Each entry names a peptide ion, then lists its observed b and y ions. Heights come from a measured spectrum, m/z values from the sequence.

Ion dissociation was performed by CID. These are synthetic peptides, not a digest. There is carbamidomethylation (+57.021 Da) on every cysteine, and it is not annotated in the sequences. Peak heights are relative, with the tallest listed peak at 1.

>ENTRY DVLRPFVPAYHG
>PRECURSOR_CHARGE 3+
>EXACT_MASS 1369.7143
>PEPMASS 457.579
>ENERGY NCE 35
No.	m/z (Th)	Relative intensity	ion
1	188.584	0.010	y3++
2	215.103	0.090	b2
3	272.629	0.880	y5++
4	322.164	0.010	y6++
5	328.187	0.010	b3
6	364.708	0.040	b6++
7	376.162	0.020	y3
8	414.242	1.000	b7++
9	444.224	0.030	y8++
10	447.199	0.040	y4
11	462.769	0.010	b8++
12	484.288	0.010	b4
13	498.287	0.020	b9++
14	522.275	0.030	y9++
15	544.251	0.580	y5
16	578.817	0.650	y10++
17	579.819	0.610	b10++
18	648.348	0.020	b11++
19	728.409	0.090	b6
20	827.477	0.270	b7
END

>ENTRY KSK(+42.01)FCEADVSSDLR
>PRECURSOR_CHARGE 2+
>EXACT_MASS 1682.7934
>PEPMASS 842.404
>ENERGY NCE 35
No.	m/z (Th)	Relative intensity	ion
1	288.203	0.550	y2
2	386.240	0.030	b3
3	403.230	0.010	y3
4	431.717	0.020	y8++
5	490.262	0.050	y4
6	496.238	0.030	y9++
7	504.726	0.020	b8++
8	533.308	0.050	b4
9	554.261	0.030	b9++
10	576.253	0.030	y10++
11	577.294	0.310	y5
12	597.777	0.030	b10++
13	641.293	0.010	b11++
14	649.788	0.020	y11++
15	676.362	0.690	y6
16	693.339	0.040	b5
17	698.806	0.020	b12++
18	734.840	0.080	y12++
19	755.348	0.020	b13++
20	778.357	0.280	y13++
21	791.389	0.260	y7
22	822.381	0.110	b6
23	862.427	0.300	y8
24	893.419	0.090	b7
25	991.469	0.280	y9
26	1008.445	0.550	b8
27	1107.514	0.220	b9
28	1151.500	0.480	y10
29	1194.546	0.060	b10
30	1281.578	0.030	b11
31	1298.568	0.480	y11
32	1396.605	1.000	b12
33	1468.674	0.100	y12
34	1509.689	0.090	b13
35	1555.706	0.260	y13
END

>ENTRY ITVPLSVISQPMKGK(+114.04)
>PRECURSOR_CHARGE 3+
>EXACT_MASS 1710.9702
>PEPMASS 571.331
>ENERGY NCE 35
No.	m/z (Th)	Relative intensity	ion
1	215.139	0.090	b2
2	261.156	0.020	y1
3	314.207	0.010	b3
4	318.177	0.030	y2
5	337.686	0.160	y5++
6	401.716	0.020	y6++
7	445.232	0.060	y7++
8	446.272	0.050	y3
9	501.774	0.090	y8++
10	524.344	0.040	b5
11	551.308	0.060	y9++
12	577.313	0.020	y4
13	594.824	0.020	y10++
14	611.376	0.030	b6
15	651.366	0.020	y11++
16	674.365	0.510	y5
17	699.892	1.000	y12++
18	710.445	0.090	b7
19	726.418	0.030	b14++
20	749.427	0.710	y13++
21	799.950	0.220	y14++
22	802.424	0.020	y6
23	823.529	0.030	b8
24	889.456	0.040	y7
25	1038.619	0.010	b10
END

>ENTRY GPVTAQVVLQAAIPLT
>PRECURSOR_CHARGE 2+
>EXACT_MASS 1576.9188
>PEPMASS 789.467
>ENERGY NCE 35
No.	m/z (Th)	Relative intensity	ion
1	330.202	0.380	y3
2	443.286	0.050	y4
3	585.361	0.030	y6
4	653.362	0.030	b7
5	713.419	0.050	y7
6	752.430	0.110	b8
7	826.503	0.100	y8
8	865.514	0.050	b9
9	925.572	0.030	y9
10	993.573	0.070	b10
11	1024.640	0.010	y10
12	1064.610	0.030	b11
13	1135.647	0.110	b12
14	1248.731	1.000	b13
END

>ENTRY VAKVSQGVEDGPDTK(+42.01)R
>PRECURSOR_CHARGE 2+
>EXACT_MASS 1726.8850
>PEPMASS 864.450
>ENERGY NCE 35
No.	m/z (Th)	Relative intensity	ion
1	299.208	0.010	b3
2	345.224	0.020	y2
3	385.232	0.010	b8++
4	398.276	0.110	b4
5	446.272	0.190	y3
6	480.225	0.010	y8++
7	485.308	0.030	b5
8	561.299	0.030	y4
9	613.367	0.110	b6
10	658.352	0.060	y5
11	670.388	0.020	b7
12	715.373	1.000	y6
13	769.457	0.150	b8
14	779.397	0.240	y14++
15	814.916	0.100	y15++
16	830.400	0.180	y7
17	898.499	0.090	b9
18	959.443	0.250	y8
19	1013.526	0.660	b10
20	1058.511	0.060	y9
21	1070.548	0.030	b11
22	1115.533	0.360	y10
23	1167.600	0.020	b12
24	1243.591	0.080	y11
25	1282.627	0.170	b13
26	1330.623	0.450	y12
27	1383.675	0.030	b14
28	1429.692	0.140	y13
29	1553.781	0.030	b15
END

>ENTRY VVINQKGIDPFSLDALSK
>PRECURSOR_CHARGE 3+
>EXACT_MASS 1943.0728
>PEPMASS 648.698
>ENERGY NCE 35
No.	m/z (Th)	Relative intensity	ion
1	199.144	0.065	b2
2	312.228	0.032	b3
3	418.266	0.048	y4
4	484.282	0.177	b9++
5	489.269	0.564	y9++
6	533.293	0.065	y5
7	546.782	0.210	y10++
8	606.343	0.048	b11++
9	695.882	0.048	y13++
10	733.409	0.194	y7
11	739.446	0.016	b7
12	759.912	0.032	y14++
13	816.933	0.258	y15++
14	852.530	0.129	b8
15	855.975	0.016	b16++
16	873.475	1.000	y16++
17	880.477	0.048	y8
18	923.009	0.081	y17++
19	967.557	0.210	b9
20	977.530	0.210	y9
21	1092.557	0.048	y10
END

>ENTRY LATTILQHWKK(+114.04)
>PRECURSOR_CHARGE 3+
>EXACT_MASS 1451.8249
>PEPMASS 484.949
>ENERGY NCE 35
No.	m/z (Th)	Relative intensity	ion
1	185.128	0.080	b2
2	286.176	0.010	b3
3	356.698	0.030	y4++
4	389.251	0.010	y2
5	477.269	0.040	y6++
6	533.811	0.100	y7++
7	575.330	0.020	y3
8	584.335	0.100	y8++
9	634.859	1.000	y9++
10	670.378	0.160	y10++
END

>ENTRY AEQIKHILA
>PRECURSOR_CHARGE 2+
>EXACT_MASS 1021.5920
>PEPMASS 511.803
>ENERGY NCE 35
No.	m/z (Th)	Relative intensity	ion
1	201.087	0.120	b2
2	203.139	0.120	y2
3	227.145	0.020	y4++
4	316.223	0.030	y3
5	329.146	0.090	b3
6	354.195	0.020	b6++
7	410.737	0.230	b7++
8	411.763	0.200	y7++
9	442.230	0.060	b4
10	453.282	0.200	y4
11	467.279	1.000	b8++
12	476.285	0.200	y8++
13	581.377	0.110	y5
14	694.461	0.080	y6
15	707.383	0.050	b6
16	820.468	0.250	b7
17	822.520	0.060	y7
18	933.552	0.030	b8
END

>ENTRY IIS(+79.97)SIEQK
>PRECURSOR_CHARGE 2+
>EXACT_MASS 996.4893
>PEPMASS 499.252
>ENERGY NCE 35
No.	m/z (Th)	Relative intensity	ion
1	147.113	0.020	y1
2	227.175	0.260	b2
3	275.171	0.090	y2
4	386.168	0.070	y6++
5	394.174	0.140	b3
6	404.214	0.080	y3
7	442.710	0.110	y7++
8	481.206	0.110	b4
9	517.298	0.030	y4
10	594.290	0.020	b5
11	604.330	0.120	y5
12	723.332	0.050	b6
13	771.328	1.000	y6
14	851.391	0.030	b7
15	884.412	0.060	y7
END

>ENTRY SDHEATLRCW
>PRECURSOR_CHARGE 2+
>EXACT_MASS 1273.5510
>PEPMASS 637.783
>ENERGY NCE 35
No.	m/z (Th)	Relative intensity	ion
1	340.125	0.090	b3
2	365.128	0.080	y2
3	455.723	0.030	b8++
4	469.168	0.140	b4
5	521.229	0.170	y3
6	535.738	0.180	b9++
7	536.753	1.000	y8++
8	540.205	0.130	b5
9	594.267	0.030	y9++
10	641.253	0.010	b6
11	735.361	0.280	y5
12	754.337	0.050	b7
13	806.398	0.480	y6
14	910.438	0.140	b8
15	935.440	0.310	y7
16	1070.468	0.020	b9
17	1072.499	0.010	y8
END

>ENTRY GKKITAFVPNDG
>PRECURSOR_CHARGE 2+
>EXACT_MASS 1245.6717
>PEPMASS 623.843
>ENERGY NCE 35
No.	m/z (Th)	Relative intensity	ion
1	305.109	0.020	y3
2	314.219	0.010	b3
3	402.162	0.710	y4
4	423.266	0.010	b8++
5	427.303	0.050	b4
6	471.792	0.010	b9++
7	501.230	0.180	y5
8	528.350	0.100	b5
9	531.285	0.030	y10++
10	586.327	0.500	b11++
11	595.332	0.020	y11++
12	599.388	0.080	b6
13	648.299	0.020	y6
14	719.336	0.020	y7
15	746.456	0.230	b7
16	820.384	0.020	y8
17	845.524	1.000	b8
18	933.468	0.020	y9
19	942.577	0.010	b9
20	1056.620	0.010	b10
21	1061.563	0.030	y10
END

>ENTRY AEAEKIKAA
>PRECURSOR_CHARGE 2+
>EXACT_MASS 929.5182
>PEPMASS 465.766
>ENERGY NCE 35
No.	m/z (Th)	Relative intensity	ion
1	161.092	0.090	y2
2	201.087	0.420	b2
3	201.639	0.030	y4++
4	265.687	0.010	y5++
5	272.124	0.100	b3
6	289.187	0.130	y3
7	321.676	0.020	b6++
8	330.208	0.030	y6++
9	365.727	1.000	y7++
10	385.724	0.070	b7++
11	401.167	0.100	b4
12	402.271	0.170	y4
13	421.243	0.500	b8++
14	430.248	0.250	y8++
15	529.262	0.050	b5
16	530.366	0.250	y5
17	642.346	0.240	b6
18	659.409	0.180	y6
19	730.446	0.580	y7
20	770.441	0.210	b7
21	841.478	0.020	b8
22	859.488	0.010	y8
END

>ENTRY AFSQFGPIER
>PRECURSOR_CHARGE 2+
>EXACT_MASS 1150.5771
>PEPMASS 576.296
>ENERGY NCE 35
No.	m/z (Th)	Relative intensity	ion
1	175.119	0.059	y1
2	219.113	0.265	b2
3	304.162	0.265	y2
4	306.145	0.088	b3
5	359.698	0.118	y6++
6	417.246	0.265	y3
7	423.727	0.177	y7++
8	434.203	0.177	b4
9	467.243	0.853	y8++
10	514.298	0.618	y4
11	540.777	0.647	y9++
12	571.320	0.794	y5
13	581.272	0.059	b5
14	638.293	0.206	b6
15	718.388	1.000	y6
16	846.447	0.206	y7
17	848.430	0.118	b8
18	933.479	0.618	y8
19	977.473	0.088	b9
END